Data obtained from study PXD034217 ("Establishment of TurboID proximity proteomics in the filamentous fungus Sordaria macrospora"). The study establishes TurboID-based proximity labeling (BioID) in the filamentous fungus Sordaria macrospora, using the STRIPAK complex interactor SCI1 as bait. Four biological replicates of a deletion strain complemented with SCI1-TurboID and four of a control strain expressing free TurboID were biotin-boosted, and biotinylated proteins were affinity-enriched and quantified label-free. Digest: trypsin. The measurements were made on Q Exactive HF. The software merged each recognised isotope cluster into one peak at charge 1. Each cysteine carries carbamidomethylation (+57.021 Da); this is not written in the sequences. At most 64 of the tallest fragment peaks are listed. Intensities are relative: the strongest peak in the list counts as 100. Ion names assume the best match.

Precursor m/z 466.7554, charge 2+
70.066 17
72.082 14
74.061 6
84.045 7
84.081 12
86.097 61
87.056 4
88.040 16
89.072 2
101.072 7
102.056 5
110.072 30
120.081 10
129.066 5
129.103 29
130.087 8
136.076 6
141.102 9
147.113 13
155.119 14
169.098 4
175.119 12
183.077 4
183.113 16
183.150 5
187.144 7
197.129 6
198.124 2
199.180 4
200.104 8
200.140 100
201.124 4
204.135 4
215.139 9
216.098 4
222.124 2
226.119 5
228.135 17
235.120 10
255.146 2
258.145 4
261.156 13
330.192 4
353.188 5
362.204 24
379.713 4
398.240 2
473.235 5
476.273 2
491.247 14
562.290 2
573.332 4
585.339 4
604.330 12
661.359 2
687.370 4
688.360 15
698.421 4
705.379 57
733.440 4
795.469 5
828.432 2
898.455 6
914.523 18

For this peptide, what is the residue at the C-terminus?
Lysine, K.

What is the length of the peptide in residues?
The peptide is 9 residues long.

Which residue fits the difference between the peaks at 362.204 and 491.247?
It works out to 129.043, which fits glutamate (E) (residue mass 129.043).

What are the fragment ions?
y(1) +K = 147.113 | y(2) +G = 204.135 | y(3) +G = 261.156 | y(4) +T = 362.204 | y(5) +E = 491.247 | y(6) +L = 604.330 | y(7) +T = 705.379 | b(2) +NI = 228.135 | y(1)-H2O = 129.103 | y(1)-NH3 = 130.087 | y(5)-H2O = 473.235 | y(7)-H2O = 687.370 | a(1) = 87.056 | a(2) = 200.140 | IT-CO internal = 187.144 | IT-H2O internal = 197.129 | IT internal = 215.139 | TGG internal = 216.098 | immonium T = 74.061 | immonium E-H2O = 84.045 | immonium K-NH3 = 84.081 | immonium L/I = 86.097 | immonium E = 102.056

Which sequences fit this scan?
NITLETGGK - secure

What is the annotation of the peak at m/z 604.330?
The peak at m/z 604.330 belongs to y(6), i.e. the last 6 residues (LETGGK), charge 1+.

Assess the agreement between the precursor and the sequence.
The mass error is -1.3 ppm, as the calculated m/z is 466.7560.

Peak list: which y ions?
y1, y2, y3, y4, y5, y6 and y7.